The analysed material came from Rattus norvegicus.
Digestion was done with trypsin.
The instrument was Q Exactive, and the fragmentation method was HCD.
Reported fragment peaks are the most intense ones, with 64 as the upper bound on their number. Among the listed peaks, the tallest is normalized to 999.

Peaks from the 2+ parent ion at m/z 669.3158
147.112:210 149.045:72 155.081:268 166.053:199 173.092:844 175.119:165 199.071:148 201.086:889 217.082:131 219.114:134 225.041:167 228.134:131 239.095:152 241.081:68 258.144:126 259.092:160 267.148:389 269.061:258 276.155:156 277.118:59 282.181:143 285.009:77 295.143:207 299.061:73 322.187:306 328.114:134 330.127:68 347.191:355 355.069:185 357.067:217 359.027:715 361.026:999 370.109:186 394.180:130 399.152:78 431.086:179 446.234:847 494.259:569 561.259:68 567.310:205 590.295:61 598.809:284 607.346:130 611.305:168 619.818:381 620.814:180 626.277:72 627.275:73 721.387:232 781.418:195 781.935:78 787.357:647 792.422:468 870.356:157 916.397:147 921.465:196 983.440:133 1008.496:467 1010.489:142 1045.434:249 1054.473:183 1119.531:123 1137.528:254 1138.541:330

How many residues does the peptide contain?
12 amino acid residues.

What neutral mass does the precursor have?
1336.617 Da = 2 × (m/z − 1.00728).

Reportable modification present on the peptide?
No, none.

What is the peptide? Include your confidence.
AEESEANIFAEK
Probability correct: 0.99

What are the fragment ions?
y1: 147.112
y2: 276.155
y3: 347.191
y4: 494.259
y5: 607.346
y6: 721.387
y7: 792.422
y8: 921.465
y9: 1008.496
y10: 1137.528
b2: 201.086
b3: 330.127
y2-H2O: 258.144
y10-H2O: 1119.531
b4-H2O: 399.152
b10-NH3: 1045.434
a2: 173.092

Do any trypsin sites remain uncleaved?
None.

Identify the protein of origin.
Zinc finger protein 638 (Zfp638, A0ABK0LYF2), residues 1420 to 1431; number of other genes with the same peptide: 1.

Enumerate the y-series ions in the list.
y1, y2, y3, y4, y5, y6, y7, y8, y9 and y10.

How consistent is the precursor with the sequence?
The m/z should be 669.3146 in theory, so the error is +1.8 ppm.